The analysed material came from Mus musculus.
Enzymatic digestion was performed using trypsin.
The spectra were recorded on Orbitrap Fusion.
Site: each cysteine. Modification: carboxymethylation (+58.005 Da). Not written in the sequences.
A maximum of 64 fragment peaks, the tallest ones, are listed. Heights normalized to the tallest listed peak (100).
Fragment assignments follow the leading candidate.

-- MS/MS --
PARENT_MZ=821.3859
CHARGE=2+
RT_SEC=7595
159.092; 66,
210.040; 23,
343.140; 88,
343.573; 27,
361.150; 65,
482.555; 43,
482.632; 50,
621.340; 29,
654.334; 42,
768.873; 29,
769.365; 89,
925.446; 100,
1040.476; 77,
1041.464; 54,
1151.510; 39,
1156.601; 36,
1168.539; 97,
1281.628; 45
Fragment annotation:
- 159.092: imm W
- 343.140: b3-H2O
- 361.150: b3
- 654.334: y5
- 768.873: y13-H2O^2
- 769.365: y6
- 925.446: y8
- 1040.476: y9
- 1151.510: y10-NH3
- 1168.539: y10
- 1281.628: y11
ID: SSWLQDGVDGFQFR (probable, 90%)
Mass error: -0.7 ppm
Matched intensity: 74%
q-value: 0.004
Source protein: Amino acid transporter heavy chain SLC3A2 (Slc3a2, P10852)
Protein positions: 229-242
Species: Mus musculus
Order not shown by the fragments: S1-W3, G7-V8, G10-R14